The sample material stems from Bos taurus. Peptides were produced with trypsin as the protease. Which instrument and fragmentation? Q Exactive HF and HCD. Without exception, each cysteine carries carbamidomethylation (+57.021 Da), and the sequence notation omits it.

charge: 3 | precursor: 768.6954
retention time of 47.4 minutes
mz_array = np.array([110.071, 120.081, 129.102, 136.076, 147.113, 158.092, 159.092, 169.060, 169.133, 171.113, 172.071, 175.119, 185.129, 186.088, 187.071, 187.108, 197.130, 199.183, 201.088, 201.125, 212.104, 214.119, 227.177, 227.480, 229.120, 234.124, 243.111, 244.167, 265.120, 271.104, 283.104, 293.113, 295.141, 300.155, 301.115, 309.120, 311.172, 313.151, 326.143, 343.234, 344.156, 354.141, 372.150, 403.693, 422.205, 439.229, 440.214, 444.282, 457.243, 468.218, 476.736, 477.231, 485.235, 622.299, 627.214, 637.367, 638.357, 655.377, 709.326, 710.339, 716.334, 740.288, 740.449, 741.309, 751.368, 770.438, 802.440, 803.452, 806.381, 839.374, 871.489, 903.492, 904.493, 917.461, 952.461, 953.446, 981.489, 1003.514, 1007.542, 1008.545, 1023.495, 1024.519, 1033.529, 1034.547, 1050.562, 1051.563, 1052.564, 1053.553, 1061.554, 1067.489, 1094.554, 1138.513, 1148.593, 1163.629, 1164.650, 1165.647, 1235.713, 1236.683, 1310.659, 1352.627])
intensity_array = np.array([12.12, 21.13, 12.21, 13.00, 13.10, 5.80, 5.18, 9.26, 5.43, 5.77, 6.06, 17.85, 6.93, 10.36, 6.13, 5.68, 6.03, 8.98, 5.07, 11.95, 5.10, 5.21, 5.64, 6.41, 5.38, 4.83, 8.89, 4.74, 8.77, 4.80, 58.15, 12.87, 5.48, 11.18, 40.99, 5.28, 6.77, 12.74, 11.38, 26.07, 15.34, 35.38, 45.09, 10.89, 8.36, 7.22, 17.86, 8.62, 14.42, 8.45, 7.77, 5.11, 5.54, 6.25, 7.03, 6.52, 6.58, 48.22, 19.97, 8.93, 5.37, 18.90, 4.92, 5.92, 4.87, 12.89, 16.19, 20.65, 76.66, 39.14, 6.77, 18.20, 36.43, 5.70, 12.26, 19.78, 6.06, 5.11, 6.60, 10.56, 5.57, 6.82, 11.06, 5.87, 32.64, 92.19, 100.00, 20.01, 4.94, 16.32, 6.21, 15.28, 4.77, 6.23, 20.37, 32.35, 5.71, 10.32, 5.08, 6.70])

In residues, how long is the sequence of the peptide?
Its length is 21 residues.

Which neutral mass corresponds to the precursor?
First m/z − 1.00728, then × 3: 2303.064 Da.

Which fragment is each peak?
| m/z | ion |
|---|---|
| 806.38 | y7 |
| 839.37 | b8 |
| 120.08 | immonium F |
| 709.33 | y6 |
| 953.45 | y8 |
| 175.12 | y1 |
| 1067.49 | y9 |
| 1138.51 | b11 |
| 952.46 | b9 |
| 110.07 | immonium H |
| 300.16 | int LAD |
| 403.69 | y7++ |
| 468.22 | y8-H2O++ |
| 476.74 | b9++ |
| 627.21 | b6 |
| 1352.63 | y12 |
| 622.30 | y5 |
| 158.09 | y1-NH3 |
| 1023.50 | b10 |
| 477.23 | y8++ |

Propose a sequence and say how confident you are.
MGHGDEIVLADVNFPSSSICR, 99%

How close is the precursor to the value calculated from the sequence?
Calculated m/z 768.6964 implies an error of -1.3 ppm.

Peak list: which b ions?
b6, b8, b9, b10 and b11.